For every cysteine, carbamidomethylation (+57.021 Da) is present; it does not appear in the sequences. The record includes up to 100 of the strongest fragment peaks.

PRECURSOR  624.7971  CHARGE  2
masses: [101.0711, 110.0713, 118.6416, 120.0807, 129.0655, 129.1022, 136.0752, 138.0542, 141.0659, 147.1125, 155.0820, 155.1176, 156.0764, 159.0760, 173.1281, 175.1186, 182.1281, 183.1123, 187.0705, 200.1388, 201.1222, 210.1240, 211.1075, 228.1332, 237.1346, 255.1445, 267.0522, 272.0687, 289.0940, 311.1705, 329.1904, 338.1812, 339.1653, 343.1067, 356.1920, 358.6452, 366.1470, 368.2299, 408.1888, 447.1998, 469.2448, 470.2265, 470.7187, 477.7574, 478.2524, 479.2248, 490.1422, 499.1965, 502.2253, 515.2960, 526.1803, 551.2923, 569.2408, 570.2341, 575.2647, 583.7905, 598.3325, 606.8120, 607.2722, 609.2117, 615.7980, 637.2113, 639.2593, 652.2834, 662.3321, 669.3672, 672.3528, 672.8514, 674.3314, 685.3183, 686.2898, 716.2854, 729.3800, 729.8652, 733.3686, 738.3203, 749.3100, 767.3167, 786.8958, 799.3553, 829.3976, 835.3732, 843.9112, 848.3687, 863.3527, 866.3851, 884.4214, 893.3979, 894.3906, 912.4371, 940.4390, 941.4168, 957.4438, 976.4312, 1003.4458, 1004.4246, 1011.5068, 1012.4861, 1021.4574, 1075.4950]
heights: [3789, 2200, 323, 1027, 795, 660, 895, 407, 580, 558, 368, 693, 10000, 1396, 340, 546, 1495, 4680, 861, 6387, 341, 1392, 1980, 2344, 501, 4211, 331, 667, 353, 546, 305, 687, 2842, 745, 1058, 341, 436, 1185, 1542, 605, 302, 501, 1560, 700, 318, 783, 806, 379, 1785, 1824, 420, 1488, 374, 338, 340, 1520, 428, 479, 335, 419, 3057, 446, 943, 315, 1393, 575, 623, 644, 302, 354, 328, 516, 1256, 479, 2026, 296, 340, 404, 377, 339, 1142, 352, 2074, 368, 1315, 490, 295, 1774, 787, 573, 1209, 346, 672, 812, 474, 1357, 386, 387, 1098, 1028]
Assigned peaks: {"y_1+ +H": 156.0764, "y_2+ +V": 255.1445, "y_3+ +I": 368.2299, "y_4+ +F": 515.2960, "y_5+ +M[+15.9949]": 662.3321, "y_6+ +A": 733.3686, "y_7+ +C": 893.3979, "y_7++": 447.1998, "y_8+ +Q": 1021.4574, "b_2+ +QV": 228.1332, "b_3+ +Q": 356.1920, "y_2-H2O+": 237.1346, "y_5-CH4SO+": 598.3325, "y_6-CH4SO+": 669.3672, "y_7-CH4SO+": 829.3976, "y_8-NH3+": 1004.4246, "b_2-H2O+": 210.1240, "b_2-NH3+": 211.1075, "b_3-H2O+": 338.1812, "b_3-NH3+": 339.1653, "b_4-NH3+": 499.1965, "b_5-NH3+": 570.2341, "b_6-H2O+": 716.2854, "b_7-H2O+": 863.3527, "b_8-H2O+": 976.4312, "b_9-H2O+": 1075.4950, "a_1+": 101.0711, "a_2+": 200.1388, "internal QC": 289.0940, "internal AM[+15.9949]F": 366.1470, "internal CAM[+15.9949]F": 526.1803, "imm H": 110.0713, "imm F": 120.0807}
Possible identities:
1. QVQCAM[+15.9949]FIVH, probability 99%
PTMs: oxidation on M6
Calculated mass: 1247.5791 Da
Precursor error: +0.4 ppm
Explained intensity: 53%
Bond coverage: 8 of 9
Observed mass: 1247.580 Da

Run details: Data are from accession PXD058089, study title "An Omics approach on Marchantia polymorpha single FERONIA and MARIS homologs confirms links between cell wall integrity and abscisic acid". Sample source (organism): Marchantia polymorpha. The proteins had been digested by trypsin. Fragmentation: HCD; instrument: Q Exactive Plus.